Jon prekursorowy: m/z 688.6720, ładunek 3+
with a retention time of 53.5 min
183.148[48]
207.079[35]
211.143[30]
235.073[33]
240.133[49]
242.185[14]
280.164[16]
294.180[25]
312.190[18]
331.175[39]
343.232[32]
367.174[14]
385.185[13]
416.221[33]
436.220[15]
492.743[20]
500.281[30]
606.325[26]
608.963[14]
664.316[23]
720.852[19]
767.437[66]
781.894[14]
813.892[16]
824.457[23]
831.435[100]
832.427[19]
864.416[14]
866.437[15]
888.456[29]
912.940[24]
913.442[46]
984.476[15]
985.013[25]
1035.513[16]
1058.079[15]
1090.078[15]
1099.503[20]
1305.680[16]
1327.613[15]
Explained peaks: 294.18 = y2, 913.44 = y8, 984.48 = y9, 492.74 = y9++, 1099.50 = y10, 1327.61 = y12, 664.32 = y12++, 720.85 = y13++, 813.89 = y14++, 864.42 = y15++, 912.94 = y16++, 608.96 = y16+++, 240.13 = b2, 866.44 = b7, 1035.51 = y10-CH4SO, 781.89 = y14-CH4SO++, 367.17 = internal-PTW-H2O, 385.19 = internal-PTW
Peptide call: [-18.0106]-EKPTWLEVDAGKM[+15.9949]EGTFK
ID confidence: 55%
Competing matches: none in contention
Measured neutral mass: 2062.994 Da

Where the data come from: The protease here was trypsin. These are HCD spectra acquired on Orbitrap Fusion Lumos.